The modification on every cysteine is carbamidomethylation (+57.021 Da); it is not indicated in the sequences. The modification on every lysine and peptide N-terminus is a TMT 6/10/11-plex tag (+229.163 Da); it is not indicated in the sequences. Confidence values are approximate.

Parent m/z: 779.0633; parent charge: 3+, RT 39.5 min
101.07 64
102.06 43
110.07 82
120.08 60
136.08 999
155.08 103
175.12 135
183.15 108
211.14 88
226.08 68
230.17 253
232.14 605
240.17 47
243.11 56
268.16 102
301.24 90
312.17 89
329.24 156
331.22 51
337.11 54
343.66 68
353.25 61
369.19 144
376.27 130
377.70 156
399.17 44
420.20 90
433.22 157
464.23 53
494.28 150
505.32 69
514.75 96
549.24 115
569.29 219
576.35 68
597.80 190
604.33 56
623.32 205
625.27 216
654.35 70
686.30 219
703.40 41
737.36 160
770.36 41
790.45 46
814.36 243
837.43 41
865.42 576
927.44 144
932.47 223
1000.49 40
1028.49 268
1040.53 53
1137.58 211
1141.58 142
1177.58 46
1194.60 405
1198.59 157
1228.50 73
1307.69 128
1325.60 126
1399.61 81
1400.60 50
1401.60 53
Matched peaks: y1 175.12; y3 420.20; y4 549.24; y5 686.30; y5(2+) 343.66; y6 814.36; y7 927.44; y7(2+) 464.23; y8 1040.53; y9 1137.58; y9(2+) 569.29; y10 1194.60; y10(2+) 597.80; y11 1307.69; y11(2+) 654.35; b1 331.22; b2 494.28; b3 623.32; b4 737.36; b5 865.42; b6 1028.49; b7 1141.58; b8 1198.59; y6-NH3(2+) 399.17; y10-NH3 1177.58; a5 837.43; a6 1000.49; int. GP 155.08; int. PL-CO 183.15; int. PL 211.14; int. NQ 243.11; int. LGP 268.16; imm Q 101.07; imm E 102.06; imm H 110.07; imm Y 136.08; intact tag 230.17
Potential peptides: {"TYENQYLGPLIQHEMNR": "99%"}
Mods: only the fixed ones | Theoretical neutral mass: 2334.1630 Da | Precursor error: +2.2 ppm | Intensity explained: 67% | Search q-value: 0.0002 | Protein: NADH-quinone oxidoreductase (nuoG, A0ABX6NFY8) | Position in protein: 132-148 | Protein's organism: Oceanidesulfovibrio marinus | Measured neutral mass: 2334.168 Da | Order taken from the database: M15-N16

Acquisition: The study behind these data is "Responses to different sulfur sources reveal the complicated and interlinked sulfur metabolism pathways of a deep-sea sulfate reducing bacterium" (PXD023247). The sample is from Oceanidesulfovibrio marinus. Sample conditions: run type: fraction series; strain: CS1; material: cells. enzyme=trypsin. These are HCD spectra acquired on Q Exactive Plus.